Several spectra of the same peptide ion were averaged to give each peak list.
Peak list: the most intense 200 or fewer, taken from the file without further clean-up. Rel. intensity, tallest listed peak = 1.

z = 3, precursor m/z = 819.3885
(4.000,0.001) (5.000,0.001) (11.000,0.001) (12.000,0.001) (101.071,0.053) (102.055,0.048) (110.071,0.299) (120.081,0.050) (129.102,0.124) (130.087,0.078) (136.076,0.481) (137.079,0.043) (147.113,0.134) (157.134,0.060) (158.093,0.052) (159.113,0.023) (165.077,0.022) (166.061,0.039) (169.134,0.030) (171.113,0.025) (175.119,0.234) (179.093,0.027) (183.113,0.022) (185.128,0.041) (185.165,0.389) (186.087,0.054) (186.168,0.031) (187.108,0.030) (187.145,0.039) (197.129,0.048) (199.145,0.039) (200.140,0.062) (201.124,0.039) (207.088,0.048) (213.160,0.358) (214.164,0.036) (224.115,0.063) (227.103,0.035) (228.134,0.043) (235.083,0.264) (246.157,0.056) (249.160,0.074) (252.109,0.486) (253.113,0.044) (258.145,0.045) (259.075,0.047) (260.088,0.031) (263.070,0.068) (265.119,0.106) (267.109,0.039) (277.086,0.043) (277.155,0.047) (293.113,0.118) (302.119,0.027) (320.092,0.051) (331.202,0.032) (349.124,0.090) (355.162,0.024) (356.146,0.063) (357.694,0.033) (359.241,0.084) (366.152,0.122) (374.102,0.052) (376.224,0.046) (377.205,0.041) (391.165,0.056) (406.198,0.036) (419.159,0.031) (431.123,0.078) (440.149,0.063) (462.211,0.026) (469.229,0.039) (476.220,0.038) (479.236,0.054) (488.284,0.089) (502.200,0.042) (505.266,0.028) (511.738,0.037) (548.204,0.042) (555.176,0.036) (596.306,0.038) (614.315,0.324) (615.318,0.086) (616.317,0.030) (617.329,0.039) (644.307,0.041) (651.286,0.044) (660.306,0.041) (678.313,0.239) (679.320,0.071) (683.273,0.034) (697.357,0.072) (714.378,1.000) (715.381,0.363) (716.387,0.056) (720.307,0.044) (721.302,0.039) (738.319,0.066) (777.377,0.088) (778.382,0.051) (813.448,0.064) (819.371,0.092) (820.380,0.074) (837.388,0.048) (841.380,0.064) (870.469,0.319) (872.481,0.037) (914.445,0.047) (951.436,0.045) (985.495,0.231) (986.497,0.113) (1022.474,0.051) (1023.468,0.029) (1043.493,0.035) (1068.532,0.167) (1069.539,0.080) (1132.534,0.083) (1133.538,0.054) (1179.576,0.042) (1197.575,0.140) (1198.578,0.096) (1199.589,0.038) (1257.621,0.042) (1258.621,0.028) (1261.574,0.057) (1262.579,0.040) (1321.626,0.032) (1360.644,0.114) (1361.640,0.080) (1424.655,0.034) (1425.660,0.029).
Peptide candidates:
1) NHNLGDSVNALTLEHYPGM[Oxidation]TEK (0.99)
Modifications: oxidation on M19
Molecular formula: C104H162N30O37S
Source protein: Molybdopterin synthase catalytic subunit (moaE, P30749)
Protein positions: 40-61
Residues the ladder does not order: N1-H2, G5-D6, T12-H15, P17-M19, T20-E21
Fragment matches: 147.113 y1+, 377.205 y3+, 678.313 y6+, 841.380 y7+, 1321.626 y11+, 252.109 b2+, 366.152 b3+, 479.236 b4+, 651.286 b6+, 738.319 b7+, 837.388 b8+, 951.436 b9+, 476.220 b9++, 1022.474 b10+, 511.738 b10++, 129.102 y1-H2O+, 130.087 y1-NH3+, 258.145 y2-H2O+, 614.315 y6-CH4SO+, 660.306 y6-H2O+, 777.377 y7-CH4SO+, 914.445 y8-CH4SO+, 1043.493 y9-CH4SO+, 1257.621 y11-CH4SO+, 235.083 b2-NH3+, 349.124 b3-NH3+, 462.211 b4-NH3+, 720.307 b7-H2O+, 721.302 b7-NH3+, 224.115 a2+, 260.088 int GDS, 302.119 int PGM[Oxidation], 102.055 immonium E, 110.071 immonium H, 136.076 immonium Y, 137.079 immonium Y M+1, 253.113 b2+ M+1, 615.318 y6-CH4SO+ M+1, 616.317 y6-CH4SO+ M+2, 679.320 y6+ M+1, 778.382 y7-CH4SO+ M+1, 1023.468 b10+ M+1, 1258.621 y11-CH4SO+ M+1

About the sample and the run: The sample material stems from Escherichia coli. Frag. method: HCD.